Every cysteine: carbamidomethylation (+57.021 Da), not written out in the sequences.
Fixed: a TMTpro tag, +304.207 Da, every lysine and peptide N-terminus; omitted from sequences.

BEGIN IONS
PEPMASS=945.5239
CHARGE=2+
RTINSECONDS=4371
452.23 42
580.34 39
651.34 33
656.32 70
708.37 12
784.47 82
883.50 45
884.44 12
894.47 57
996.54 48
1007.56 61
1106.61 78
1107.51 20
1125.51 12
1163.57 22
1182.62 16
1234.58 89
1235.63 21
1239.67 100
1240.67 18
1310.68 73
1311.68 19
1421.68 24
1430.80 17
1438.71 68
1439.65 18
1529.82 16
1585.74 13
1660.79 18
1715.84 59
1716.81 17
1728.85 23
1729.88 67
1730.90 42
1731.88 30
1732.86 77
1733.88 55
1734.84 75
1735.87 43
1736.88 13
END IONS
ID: FQAGGEIVGAPVVADR
Estimated confidence: 99%
Chemical formula: C78[13C]7H137N21[15N]2O25
Precursor mass error: +0.1 ppm
Intensity explained: 72%
Bonds covered: 13 of 15
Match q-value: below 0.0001
Source protein: Serine/threonine-protein kinase AfsK (KY5_3525c, A0A291QAN7)
Location: 705-720
Measured neutral mass: 1889.033 Da
Order not fixed by the main ion series: P11-V12, A14-D15
Assigned peaks: y6 at 656.32, y8 at 784.47, y9 at 883.50, y10 at 996.54, y11 at 1125.51, y12 at 1182.62, y13 at 1239.67, y14 at 1310.68, y15 at 1438.71, b1 at 452.23, b2 at 580.34, b3 at 651.34, b4 at 708.37, b6 at 894.47, b7 at 1007.56, b8 at 1106.61, b9 at 1163.57, b10 at 1234.58, b12 at 1430.80, b13 at 1529.82, b15 at 1715.84, y15-NH3 at 1421.68, y9 M+1 at 884.44, b8 M+1 at 1107.51, b10 M+1 at 1235.63, y13 M+1 at 1240.67, y14 M+1 at 1311.68, y15 M+1 at 1439.65, b15 M+1 at 1716.81

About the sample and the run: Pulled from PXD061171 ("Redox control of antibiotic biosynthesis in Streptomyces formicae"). The sample analysed here came from Streptomyces formicae. Experimental condition: material: whole-cell biomass; medium: SFM agar; time: 5 days growth. The peptides come from proteins digested with trypsin. MS2 spectra: CID, acquired on Orbitrap Eclipse. The fragment scans are low resolution (about ±0.5 m/z).